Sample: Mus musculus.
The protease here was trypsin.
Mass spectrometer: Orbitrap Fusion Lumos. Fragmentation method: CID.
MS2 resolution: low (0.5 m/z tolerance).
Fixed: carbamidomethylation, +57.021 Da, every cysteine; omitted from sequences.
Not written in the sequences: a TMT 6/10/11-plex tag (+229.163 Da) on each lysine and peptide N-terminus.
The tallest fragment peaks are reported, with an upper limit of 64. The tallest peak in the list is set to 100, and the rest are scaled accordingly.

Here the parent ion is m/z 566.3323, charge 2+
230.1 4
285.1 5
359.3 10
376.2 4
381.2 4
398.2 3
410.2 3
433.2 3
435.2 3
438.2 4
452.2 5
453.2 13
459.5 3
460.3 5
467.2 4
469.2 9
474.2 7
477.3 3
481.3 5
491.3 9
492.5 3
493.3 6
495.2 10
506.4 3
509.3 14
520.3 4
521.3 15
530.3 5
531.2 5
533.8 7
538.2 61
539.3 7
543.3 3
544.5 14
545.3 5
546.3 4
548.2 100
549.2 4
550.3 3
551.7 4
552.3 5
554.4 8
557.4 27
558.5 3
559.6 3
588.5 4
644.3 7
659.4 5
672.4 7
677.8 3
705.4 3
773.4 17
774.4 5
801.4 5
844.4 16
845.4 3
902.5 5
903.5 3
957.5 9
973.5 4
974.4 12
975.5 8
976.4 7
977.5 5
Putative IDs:
1. TEALEALR	highly likely
Chemical formula: C46[13C]4H87N12[15N]O16
Calculated monoisotopic mass: 1130.6498 Da
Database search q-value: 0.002
From protein: Golgin subfamily A member 5 (Golga5, Q9QYE6)
Protein positions: 317-324
Species: Mus musculus
Peak identities: 359.3 y(3), 460.3 b(2), 531.2 b(3), 557.4 parent-H2O^2+, 644.3 b(4), 672.4 y(6), 773.4 b(5), 774.4 b(5) M+1, 801.4 y(7), 844.4 b(6), 845.4 b(6) M+1, 957.5 b(7)